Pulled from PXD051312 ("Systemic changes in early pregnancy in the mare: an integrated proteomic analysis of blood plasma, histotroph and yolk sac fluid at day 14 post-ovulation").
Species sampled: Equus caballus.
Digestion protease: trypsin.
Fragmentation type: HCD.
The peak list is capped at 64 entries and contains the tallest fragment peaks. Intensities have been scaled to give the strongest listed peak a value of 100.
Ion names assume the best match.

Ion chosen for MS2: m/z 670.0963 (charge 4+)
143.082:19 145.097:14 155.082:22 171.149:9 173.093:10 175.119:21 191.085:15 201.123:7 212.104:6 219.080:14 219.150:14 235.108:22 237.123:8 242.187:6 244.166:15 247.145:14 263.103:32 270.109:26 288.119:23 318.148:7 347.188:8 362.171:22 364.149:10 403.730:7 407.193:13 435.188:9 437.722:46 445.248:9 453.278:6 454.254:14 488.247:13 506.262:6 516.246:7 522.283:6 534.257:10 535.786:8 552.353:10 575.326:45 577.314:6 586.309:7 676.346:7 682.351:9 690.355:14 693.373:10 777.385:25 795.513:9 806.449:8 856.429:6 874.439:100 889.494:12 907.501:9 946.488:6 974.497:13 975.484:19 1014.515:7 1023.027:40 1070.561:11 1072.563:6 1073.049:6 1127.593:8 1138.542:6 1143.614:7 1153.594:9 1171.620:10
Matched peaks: y1 175.119 | y5 575.326 | y6 690.355 | y7 777.385 | y8 874.439 | y8++ 437.722 | y9 975.484 | y9++ 488.247 | y10 1138.542 | y18++ 974.497 | y19++ 1023.027 | y19+++ 682.351 | y20++ 1072.563 | b2 173.093 | b3 288.119 | b4 435.188 | b5 534.257 | y8-H2O 856.429 | y19-NH3++ 1014.515 | b2-H2O 155.082 | b3-H2O 270.109 | b5-H2O 516.246 | a2 145.097 | a4 407.193 | a5 506.262 | int. GPG 212.104 | int. FV-CO 219.150 | int. DF-CO 235.108 | int. FV 247.145 | int. DF 263.103 | int. DFV 362.171 | int. TDF 364.149
Putative peptide: ATDFVVPGPGRVEITYTPSDGSQKR [confident]
Mods: none; Molecular formula: C117H185N33O39; Calculated monoisotopic mass: 2676.3507 Da; Precursor error: +2.0 ppm; Explained intensity: 69%; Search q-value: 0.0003; Source protein: isocitrate dehydrogenase (NADP(+)) (IDH1, A0A9L0TM63); Residues: 368-392; Protein's organism: Equus caballus; Measured neutral mass: 2676.356 Da; Stretches of unproven order: A1-T2, G8-T15, G21-K24